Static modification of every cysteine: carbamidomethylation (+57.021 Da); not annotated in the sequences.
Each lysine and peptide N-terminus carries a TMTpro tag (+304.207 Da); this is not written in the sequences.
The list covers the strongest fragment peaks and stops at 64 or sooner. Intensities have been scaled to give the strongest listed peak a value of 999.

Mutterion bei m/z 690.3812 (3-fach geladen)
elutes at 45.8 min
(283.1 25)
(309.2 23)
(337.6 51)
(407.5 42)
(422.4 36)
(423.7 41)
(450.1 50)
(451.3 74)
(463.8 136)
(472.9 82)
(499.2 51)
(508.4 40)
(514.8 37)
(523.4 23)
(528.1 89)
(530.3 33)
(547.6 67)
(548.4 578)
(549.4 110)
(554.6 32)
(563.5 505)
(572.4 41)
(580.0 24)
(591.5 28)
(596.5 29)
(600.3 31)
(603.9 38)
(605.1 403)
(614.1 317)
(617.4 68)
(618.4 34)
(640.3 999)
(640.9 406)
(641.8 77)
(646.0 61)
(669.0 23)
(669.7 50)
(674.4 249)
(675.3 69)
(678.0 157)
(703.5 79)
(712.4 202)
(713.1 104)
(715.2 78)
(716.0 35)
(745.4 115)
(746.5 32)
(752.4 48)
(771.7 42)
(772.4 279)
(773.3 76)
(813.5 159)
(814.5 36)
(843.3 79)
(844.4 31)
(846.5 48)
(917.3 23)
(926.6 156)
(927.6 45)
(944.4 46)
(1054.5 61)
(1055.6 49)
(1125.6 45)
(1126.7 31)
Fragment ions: 451.3 [y1+ +K] | 548.4 [y2+ +P] | 772.4 [y4+ +GS[Phospho]] | 843.3 [y5+ +A] | 944.4 [y6+ +T] | 472.9 [y6++] | 508.4 [y7++ +A] | 572.4 [y8++ +Q] | 813.5 [b5+] | 926.6 [b6+ +I] | 528.1 [b7++ +Q] | 563.5 [b8++ +A] | 614.1 [b9++ +T] | 674.4 [y4-H3PO4+] | 337.6 [y4-H3PO4++] | 745.4 [y5-H3PO4+] | 846.5 [y6-H3PO4+] | 423.7 [y6-H3PO4++] | 523.4 [y8-H3PO4++] | 580.0 [y9-H3PO4++] | 600.3 [b3-NH3+] | 605.1 [b9-H2O++] | 640.3 [b10-H2O++] | 712.4 [b12-H3PO4++] | 463.8 [b6++ or y6-H2O++] | 678.0 [b11++ or y11-H3PO4++] | 549.4 [y2+ isotope] | 675.3 [y4-H3PO4+ isotope] | 746.5 [y5-H3PO4+ isotope] | 773.3 [y4+ isotope] | 814.5 [b5+ isotope] | 844.4 [y5+ isotope] | 927.6 [b6+ isotope]
Sequences that fit:
1. PQSPVIQATAGS[Phospho]PK | 99%
Calculated monoisotopic mass: 2068.1215 Da
Mass error: +0.1 ppm
Share of listed intensity explained: 75%
Backbone bonds with an ion: 8 of 13
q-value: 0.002
Stretches of unproven order: P1-V5, G11-S12

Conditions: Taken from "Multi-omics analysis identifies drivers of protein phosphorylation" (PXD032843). The sample analysed here came from Mus musculus. Sample conditions: strain: Collaborative Cross strains (mixed in multiplex); material: kidney; treatment: fasted 6 hours; extract: Fe-NTA phosphopeptide enrichment; multiplexed samples: male and female mice of 58 Collaborative Cross strains plus pooled reference. Enzyme: trypsin. Fragment ions were generated by CID. MS2 resolution: low (0.5 m/z tolerance).